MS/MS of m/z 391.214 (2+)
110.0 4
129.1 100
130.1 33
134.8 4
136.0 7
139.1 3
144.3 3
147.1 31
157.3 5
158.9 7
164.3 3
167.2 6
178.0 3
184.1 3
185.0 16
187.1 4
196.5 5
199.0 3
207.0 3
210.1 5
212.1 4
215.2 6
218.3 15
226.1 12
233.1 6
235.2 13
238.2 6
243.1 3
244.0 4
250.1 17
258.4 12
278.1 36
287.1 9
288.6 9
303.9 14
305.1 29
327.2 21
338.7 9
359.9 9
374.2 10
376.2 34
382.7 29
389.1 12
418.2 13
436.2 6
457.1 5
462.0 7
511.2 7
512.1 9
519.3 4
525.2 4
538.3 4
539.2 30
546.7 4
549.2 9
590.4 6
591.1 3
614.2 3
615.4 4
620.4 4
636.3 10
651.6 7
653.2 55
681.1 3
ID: KNYASAK (0.99)
Bond coverage: 5 of 6
Stretches of unproven order: S5-A6
Identified fragments: 147.1 [y1]; 305.1 [y3]; 376.2 [y4]; 539.2 [y5]; 653.2 [y6]; 327.2 [y6++]; 243.1 [b2]; 129.1 [y1-H2O]; 287.1 [y3-H2O]; 636.3 [y6-NH3]; 226.1 [b2-NH3]; 389.1 [b3-NH3]; 215.2 [a2]; 136.0 [imm. Y]

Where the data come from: Digestion: trypsin. The peptides were measured on Orbitrap Fusion Lumos. Fragment m/z values are accurate only to about 0.5.